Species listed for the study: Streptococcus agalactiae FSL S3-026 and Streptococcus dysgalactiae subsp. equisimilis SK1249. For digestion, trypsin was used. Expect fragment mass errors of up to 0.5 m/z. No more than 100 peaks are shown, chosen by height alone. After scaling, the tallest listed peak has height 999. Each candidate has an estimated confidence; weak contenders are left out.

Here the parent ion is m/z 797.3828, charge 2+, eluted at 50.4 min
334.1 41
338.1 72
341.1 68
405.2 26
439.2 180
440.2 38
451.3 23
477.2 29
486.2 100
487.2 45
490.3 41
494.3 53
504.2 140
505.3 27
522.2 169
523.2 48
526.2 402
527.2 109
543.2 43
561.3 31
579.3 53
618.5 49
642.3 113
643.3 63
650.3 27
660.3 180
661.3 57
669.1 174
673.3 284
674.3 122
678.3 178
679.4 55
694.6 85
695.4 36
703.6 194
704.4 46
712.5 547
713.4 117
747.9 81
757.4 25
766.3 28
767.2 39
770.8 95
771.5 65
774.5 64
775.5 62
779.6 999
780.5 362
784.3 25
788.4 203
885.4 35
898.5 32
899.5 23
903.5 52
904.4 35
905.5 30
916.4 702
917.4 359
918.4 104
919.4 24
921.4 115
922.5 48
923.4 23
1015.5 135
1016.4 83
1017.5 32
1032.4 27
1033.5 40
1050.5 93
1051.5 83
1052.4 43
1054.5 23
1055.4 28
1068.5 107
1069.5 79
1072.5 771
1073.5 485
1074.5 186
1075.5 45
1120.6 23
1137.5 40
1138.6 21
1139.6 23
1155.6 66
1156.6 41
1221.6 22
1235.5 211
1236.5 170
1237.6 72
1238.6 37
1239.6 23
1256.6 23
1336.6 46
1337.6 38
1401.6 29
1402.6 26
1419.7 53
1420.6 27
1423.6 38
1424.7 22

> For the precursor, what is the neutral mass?
It is 1592.751 Da, since (m/z − 1.00728) × 2 gives that value.

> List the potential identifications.
1. VASTYGVNEFSTYR [almost certain]

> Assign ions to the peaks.
338.1: y2, 439.2: y3, 526.2: y4, 673.3: y5, 916.4: y7, 1015.5: y8, 1072.5: y9, 1235.5: y10, 1336.6: y11, 669.1: y11²⁺, 1423.6: y12, 712.5: y12²⁺, 747.9: y13²⁺, 522.2: b5, 579.3: b6, 678.3: b7, 921.4: b9, 1068.5: b10, 1155.6: b11, 1256.6: b12, 1419.7: b13, 784.3: y6-H2O, 898.5: y7-H2O, 1054.5: y9-H2O, 1055.4: y9-NH3, 341.1: b4-H2O, 504.2: b5-H2O, 561.3: b6-H2O, 660.3: b7-H2O, 1050.5: b10-H2O, 1137.5: b11-H2O, 1401.6: b13-H2O, 650.3: a7, 788.4: parent-H2O²⁺, 440.2: y3 iso1, 505.3: b5-H2O iso1, 523.2: b5 iso1, 527.2: y4 iso1, 661.3: b7-H2O iso1, 674.3: y5 iso1, 679.4: b7 iso1, 899.5: y7-H2O iso1, 917.4: y7 iso1, 922.5: b9 iso1, 1016.4: y8 iso1, 1069.5: b10 iso1, 1073.5: y9 iso1, 1156.6: b11 iso1, 1236.5: y10 iso1, 1337.6: y11 iso1, 1420.6: b13 iso1, 1424.7: y12 iso1